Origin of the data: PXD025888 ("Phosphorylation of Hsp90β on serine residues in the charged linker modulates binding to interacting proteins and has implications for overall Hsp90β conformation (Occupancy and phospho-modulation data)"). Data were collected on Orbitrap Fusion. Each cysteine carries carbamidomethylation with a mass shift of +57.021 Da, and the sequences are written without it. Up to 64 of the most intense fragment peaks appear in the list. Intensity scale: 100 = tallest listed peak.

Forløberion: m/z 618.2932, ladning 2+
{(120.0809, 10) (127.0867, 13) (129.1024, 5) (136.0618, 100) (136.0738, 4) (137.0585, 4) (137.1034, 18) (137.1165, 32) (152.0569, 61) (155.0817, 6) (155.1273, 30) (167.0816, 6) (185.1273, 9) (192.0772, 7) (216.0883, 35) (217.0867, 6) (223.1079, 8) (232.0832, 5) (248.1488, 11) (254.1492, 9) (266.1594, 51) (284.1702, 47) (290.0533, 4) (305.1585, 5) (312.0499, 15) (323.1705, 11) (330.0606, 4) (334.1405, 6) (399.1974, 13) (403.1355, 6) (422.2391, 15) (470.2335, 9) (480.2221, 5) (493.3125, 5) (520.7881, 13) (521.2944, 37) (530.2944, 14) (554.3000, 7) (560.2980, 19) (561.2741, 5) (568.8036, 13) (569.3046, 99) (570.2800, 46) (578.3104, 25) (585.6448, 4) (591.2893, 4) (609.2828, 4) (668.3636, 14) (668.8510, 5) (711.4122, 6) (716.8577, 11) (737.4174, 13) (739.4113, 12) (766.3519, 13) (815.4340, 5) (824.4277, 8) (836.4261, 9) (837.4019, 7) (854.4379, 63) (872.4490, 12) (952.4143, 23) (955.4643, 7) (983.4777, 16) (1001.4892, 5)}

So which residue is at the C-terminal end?
Lysine, i.e. K.

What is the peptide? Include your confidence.
1) R(+10)SS(ph)VVFADEK(+8) (85%)
2) R(+10)S(ph)SVVFADEK(+8) (10%)

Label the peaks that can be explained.
mz,ion
155.1273,y1
284.1702,y2
399.1974,y3
470.2335,y4
815.4340,y7
254.1492,b2
766.3519,b6
837.4019,b7
952.4143,b8
137.1165,y1-H2O
266.1594,y2-H2O
323.1705,b3-H3PO4
403.1355,b3-H2O
422.2391,b4-H3PO4
739.4113,b7-H3PO4
854.4379,b8-H3PO4
983.4777,b9-H3PO4
569.3046,prec-H3PO4++
609.2828,prec-H2O++
334.1405,internal FAD
120.0809,imm. F

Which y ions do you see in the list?
y1, y2, y3, y4 and y7.

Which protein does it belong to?
Dedicator of cytokinesis protein 2 (DOCK2, Q92608), residues 1704 to 1713.

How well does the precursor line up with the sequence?
Taking 618.2930 as the calculated m/z, the error equals +0.4 ppm.